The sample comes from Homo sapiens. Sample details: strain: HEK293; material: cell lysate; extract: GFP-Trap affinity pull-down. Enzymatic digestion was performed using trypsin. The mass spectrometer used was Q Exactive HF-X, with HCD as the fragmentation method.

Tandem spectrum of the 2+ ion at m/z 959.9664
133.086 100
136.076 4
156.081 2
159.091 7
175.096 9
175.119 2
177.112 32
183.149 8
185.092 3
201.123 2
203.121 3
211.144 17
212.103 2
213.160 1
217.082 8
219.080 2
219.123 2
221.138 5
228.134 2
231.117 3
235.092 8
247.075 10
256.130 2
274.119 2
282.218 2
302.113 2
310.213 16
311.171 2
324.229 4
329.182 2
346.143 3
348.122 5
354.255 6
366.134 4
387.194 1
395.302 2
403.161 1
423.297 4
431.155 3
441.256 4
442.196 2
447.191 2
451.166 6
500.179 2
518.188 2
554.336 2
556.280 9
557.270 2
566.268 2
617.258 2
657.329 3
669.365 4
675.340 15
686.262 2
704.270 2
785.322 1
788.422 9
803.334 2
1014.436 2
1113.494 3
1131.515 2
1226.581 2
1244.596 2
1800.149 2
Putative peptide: WDESWVQTVLPLVMDT (0.99)
Formula: C88H131N19O27S | Error: -0.0 ppm | Cleavages seen: 9 of 15 | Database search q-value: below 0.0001 | Source protein: Chitobiosyldiphosphodolichol beta-mannosyltransferase (ALG1, Q9BT22) | Residues: 449-464 | Protein's organism: Homo sapiens | Measured neutral mass: 1917.918 Da | Stretches of unproven order: W1-D2, Q7-V9, P11-V13, D15-T16
Assignments: 159.091 (imm W), 217.082 (y2-H2O), 235.092 (y2), 274.119 (a2), 302.113 (b2), 310.213 (VLP internal), 311.171 (VQT-H2O internal), 324.229 (LPL internal), 329.182 (VQT internal), 346.143 (VMD internal), 348.122 (y3-H2O), 366.134 (y3), 403.161 (a3), 423.297 (VLPL internal), 431.155 (b3), 441.256 (PLVM internal), 447.191 (y4-H2O), 500.179 (b4-H2O), 518.188 (b4), 556.280 (PLVMD internal), 657.329 (y6-H2O), 675.340 (y6), 686.262 (b5-H2O), 704.270 (b5), 785.322 (b6-H2O), 788.422 (y7), 803.334 (b6), 1014.436 (b8-H2O), 1113.494 (b9-H2O), 1131.515 (b9), 1226.581 (b10-H2O), 1244.596 (b10)